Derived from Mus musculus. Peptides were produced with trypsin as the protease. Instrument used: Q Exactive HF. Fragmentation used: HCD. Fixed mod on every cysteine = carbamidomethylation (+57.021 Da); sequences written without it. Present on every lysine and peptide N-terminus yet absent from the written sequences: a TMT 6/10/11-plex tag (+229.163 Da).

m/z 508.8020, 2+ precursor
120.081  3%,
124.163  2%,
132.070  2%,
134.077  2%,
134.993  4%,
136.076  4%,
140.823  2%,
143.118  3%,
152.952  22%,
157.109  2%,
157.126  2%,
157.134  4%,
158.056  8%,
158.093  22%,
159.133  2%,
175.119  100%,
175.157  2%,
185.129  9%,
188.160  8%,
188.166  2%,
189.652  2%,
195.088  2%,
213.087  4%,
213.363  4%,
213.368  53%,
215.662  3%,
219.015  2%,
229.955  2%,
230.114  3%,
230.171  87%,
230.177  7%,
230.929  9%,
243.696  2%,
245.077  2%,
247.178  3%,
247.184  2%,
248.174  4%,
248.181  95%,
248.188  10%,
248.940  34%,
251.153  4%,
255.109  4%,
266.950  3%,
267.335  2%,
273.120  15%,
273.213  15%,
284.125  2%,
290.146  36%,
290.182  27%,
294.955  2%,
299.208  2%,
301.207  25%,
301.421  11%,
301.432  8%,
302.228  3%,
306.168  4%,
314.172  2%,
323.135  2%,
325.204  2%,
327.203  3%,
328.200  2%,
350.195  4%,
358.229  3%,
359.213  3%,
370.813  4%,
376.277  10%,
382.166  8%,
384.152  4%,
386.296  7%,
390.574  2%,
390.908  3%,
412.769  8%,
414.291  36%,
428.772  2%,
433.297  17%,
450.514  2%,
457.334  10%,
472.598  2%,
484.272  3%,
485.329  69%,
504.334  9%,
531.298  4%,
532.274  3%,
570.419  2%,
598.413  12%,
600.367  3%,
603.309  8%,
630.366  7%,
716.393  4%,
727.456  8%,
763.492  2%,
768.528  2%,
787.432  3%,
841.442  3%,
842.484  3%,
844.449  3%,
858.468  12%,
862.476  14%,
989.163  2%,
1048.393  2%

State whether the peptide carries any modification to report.
No, nothing to report.

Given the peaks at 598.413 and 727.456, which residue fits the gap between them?
The observed gap, 129.043, agrees with the residue mass of glutamate (E), 129.043.

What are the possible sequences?
ALAIEDR
Confidence: 98%
Alternative assignments: none in contention

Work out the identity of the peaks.
y1+ (175.12), y2+ (290.15), y4+ (532.27), y5+ (603.31), y6+ (716.39), b1+ (301.21), b2+ (414.29), b3+ (485.33), b4+ (598.41), b5+ (727.46), b6+ (842.48), y1-H2O+ (157.11), y1-NH3+ (158.09), y2-NH3+ (273.12), a1+ (273.21), a2+ (386.30), a3+ (457.33), a4+ (570.42), internal AIE (314.17), intact tag (230.17)

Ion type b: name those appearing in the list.
b1, b2, b3, b4, b5 and b6.

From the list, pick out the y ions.
y1, y2, y4, y5 and y6.

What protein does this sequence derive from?
Kelch-like protein 11 (Klhl11, Q8CE33), residues 497 to 503.